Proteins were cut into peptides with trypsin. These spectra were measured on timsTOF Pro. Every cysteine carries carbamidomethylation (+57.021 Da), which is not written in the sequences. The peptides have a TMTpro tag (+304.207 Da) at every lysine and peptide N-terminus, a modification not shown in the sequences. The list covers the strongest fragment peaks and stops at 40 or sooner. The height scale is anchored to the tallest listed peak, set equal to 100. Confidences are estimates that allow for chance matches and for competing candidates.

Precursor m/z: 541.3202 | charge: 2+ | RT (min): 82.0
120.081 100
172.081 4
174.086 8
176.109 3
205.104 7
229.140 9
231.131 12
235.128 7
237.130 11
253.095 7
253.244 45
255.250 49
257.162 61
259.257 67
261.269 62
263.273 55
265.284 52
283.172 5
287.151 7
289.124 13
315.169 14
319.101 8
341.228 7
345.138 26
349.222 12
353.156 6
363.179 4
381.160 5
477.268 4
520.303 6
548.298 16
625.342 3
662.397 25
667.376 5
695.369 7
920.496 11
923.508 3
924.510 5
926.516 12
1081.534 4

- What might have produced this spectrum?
  - DGAFLVR (95%)

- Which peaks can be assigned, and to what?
  imm(F) at 120.081, y2-NH3 at 257.162, b2 at 477.268, a3 at 520.303, b3 at 548.298, y6 at 662.397, a4 at 667.376, b4 at 695.369

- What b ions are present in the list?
  b2, b3 and b4.